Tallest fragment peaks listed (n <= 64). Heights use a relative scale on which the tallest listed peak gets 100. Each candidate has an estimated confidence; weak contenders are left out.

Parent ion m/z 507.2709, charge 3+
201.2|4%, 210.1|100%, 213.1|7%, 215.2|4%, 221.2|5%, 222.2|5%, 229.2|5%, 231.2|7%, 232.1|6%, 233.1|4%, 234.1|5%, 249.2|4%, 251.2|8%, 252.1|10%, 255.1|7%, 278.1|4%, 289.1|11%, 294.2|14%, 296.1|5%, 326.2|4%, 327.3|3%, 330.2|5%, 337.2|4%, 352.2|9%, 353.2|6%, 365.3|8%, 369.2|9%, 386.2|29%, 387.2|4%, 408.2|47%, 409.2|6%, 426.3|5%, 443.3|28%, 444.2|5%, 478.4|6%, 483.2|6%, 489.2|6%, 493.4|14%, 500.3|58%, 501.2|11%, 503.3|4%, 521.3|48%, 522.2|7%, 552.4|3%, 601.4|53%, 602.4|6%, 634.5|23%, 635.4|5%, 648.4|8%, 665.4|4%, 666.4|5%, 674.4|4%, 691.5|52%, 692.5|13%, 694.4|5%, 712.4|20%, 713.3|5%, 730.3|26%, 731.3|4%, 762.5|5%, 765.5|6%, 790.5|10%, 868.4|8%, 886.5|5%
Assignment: [+43.0058]-LHNILGVETGGPGGR
Assignment confidence: 85%
Other possibilities: anything else (confidence 15%)
Mods: carbamylation on the N-terminus
Monoisotopic mass: 1518.7903 Da
Precursor error: +0.4 ppm
Share of listed intensity explained: 64%
Backbone bonds with an ion: 11 of 14
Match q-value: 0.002
Organism: Homo sapiens
Neutral mass: 1518.791 Da
Stretches of unproven order: L1-H2, G13-R15
Fragment ions:
* 500.3 = y6
* 601.4 = y7
* 691.5 = b6
* 521.3 = b4
* 408.2 = b3
* 386.2 = y4
* 443.3 = y5
* 730.3 = y8
* 634.5 = b5
* 712.4 = y8-H2O
* 294.2 = b2
* 493.4 = a4
* 692.5 = b6 iso1
* 501.2 = y6 iso1
* 289.1 = y3
* 790.5 = b7
* 369.2 = y4-NH3
* 522.2 = b4 iso1
* 602.4 = y7 iso1
* 409.2 = b3 iso1
* 483.2 = y6-NH3
* 426.3 = y5-NH3
* 635.4 = b5 iso1
* 886.5 = y10
* 444.2 = y5 iso1
* 731.3 = y8 iso1
* 387.2 = y4 iso1
* 215.2 = y2-NH3
* 503.3 = b4-H2O

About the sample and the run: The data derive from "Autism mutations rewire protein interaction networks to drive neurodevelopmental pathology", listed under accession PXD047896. The sample under study is from Homo sapiens. The proteins were cleaved with trypsin. How were the ions fragmented? By HCD. Expect fragment mass errors of up to 0.5 m/z.